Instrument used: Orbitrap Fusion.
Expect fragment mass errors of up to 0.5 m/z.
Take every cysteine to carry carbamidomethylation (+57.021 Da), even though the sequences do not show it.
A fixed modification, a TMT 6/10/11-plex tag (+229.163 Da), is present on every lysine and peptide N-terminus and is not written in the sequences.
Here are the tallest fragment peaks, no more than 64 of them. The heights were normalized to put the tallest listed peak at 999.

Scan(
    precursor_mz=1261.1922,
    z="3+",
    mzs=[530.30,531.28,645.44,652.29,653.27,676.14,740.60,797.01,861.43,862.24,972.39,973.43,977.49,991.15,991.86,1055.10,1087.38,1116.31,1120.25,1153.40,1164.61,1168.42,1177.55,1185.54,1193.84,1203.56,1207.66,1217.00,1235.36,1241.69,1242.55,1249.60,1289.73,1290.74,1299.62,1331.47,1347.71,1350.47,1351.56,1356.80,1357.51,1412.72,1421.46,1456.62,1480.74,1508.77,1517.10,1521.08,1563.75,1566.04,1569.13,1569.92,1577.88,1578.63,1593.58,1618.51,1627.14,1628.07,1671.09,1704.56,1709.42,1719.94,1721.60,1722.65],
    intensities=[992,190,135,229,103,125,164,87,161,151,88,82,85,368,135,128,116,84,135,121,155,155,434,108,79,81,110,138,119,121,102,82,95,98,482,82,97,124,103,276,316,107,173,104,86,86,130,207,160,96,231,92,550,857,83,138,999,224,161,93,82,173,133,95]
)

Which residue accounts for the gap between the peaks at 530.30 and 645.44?
Observed difference: 115.14. Matching residue: aspartate (D). Residue mass: 115.03.

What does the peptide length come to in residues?
Length: 29 residues.

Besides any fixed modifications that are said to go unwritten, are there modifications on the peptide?
Yes. Modification list: phosphorylation on S24.

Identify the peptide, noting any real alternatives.
DLGHPVEEEDELESGDQEDEDDES(+79.97)EDPGK
Certainty: fairly confident, 95%

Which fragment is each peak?
530.30 [y3], 645.44 [y4], 1185.54 [y8], 1517.10 [y24(2+)], 1566.04 [y25(2+)], 652.29 [b4], 977.49 [b7], 1350.47 [b10], 676.14 [b10(2+)], 740.60 [b11(2+)], 797.01 [b12(2+)], 861.43 [b13(2+)], 991.15 [b16(2+)], 1055.10 [b17(2+)], 1241.69 [b20(2+)], 1356.80 [b22(2+)], 1421.46 [b23(2+)], 1569.13 [b25(2+)], 972.39 [y7-98], 1331.47 [y10-98], 1289.73 [y21-98(2+)], 1347.71 [b22-18(2+)], 1577.88 [b26-98(2+)], 1207.66 [a9 or y19-18(2+)], 531.28 [y3 13C], 653.27 [b4 13C], 1351.56 [b10 13C]

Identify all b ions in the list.
b4, b7, b10, b11, b12, b13, b16, b17, b20, b22, b23 and b25.

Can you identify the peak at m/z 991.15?
Ion: b16(2+). m/z: 991.15. Corresponds to the first 16 residues (DLGHPVEEEDELESGD), charge 2+.

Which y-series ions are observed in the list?
y3, y4, y8, y24 and y25.

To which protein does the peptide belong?
General vesicular transport factor p115 (USO1, O60763), residues 929 to 957.